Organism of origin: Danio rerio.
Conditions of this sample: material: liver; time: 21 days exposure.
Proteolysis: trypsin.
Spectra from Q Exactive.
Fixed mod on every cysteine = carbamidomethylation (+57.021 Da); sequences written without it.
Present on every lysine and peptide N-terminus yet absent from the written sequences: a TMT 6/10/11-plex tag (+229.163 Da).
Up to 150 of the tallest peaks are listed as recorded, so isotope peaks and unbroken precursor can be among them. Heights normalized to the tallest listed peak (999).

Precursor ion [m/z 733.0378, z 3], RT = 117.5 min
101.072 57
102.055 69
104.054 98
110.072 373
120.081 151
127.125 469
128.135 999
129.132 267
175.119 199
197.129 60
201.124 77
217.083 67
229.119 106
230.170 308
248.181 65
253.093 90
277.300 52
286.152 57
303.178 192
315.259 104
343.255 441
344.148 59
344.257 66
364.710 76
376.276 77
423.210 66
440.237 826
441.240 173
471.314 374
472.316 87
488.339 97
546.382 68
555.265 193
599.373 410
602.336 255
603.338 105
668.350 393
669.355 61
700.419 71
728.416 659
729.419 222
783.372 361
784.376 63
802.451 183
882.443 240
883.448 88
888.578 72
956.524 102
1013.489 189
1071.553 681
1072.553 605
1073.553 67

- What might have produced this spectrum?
  LQQELDDLMVDLDHQR
Confidence in the match: 99%

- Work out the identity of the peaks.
  101.072	imm Q
102.055	imm E
104.054	imm M
110.072	imm H
127.125	tag reporter
128.135	tag reporter
129.132	tag reporter
175.119	y1
201.124	int(LD-CO)
229.119	int(LD)
230.170	cleaved tag
253.093	int(DH)
286.152	y2-NH3
303.178	y2
315.259	a1
343.255	b1
344.148	int(LDD)
344.257	b1 M+1
423.210	y3-NH3
440.237	y3
441.240	y3 M+1
471.314	b2
472.316	b2 M+1
555.265	y4
599.373	b3
668.350	y5
669.355	y5 M+1
700.419	a4
728.416	b4
729.419	b4 M+1
783.372	y6
784.376	y6 M+1
882.443	y7
883.448	y7 M+1
956.524	b6
1013.489	y8
1071.553	b7
1072.553	b7 M+1
1073.553	b7 M+2

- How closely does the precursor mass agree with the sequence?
  Against the calculated m/z of 733.0422, the error is -6.0 ppm.

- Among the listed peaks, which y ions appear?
  y1, y2, y3, y4, y5, y6, y7 and y8.

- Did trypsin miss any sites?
  Missed cleavages: none.

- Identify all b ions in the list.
  b1, b2, b3, b4, b6 and b7.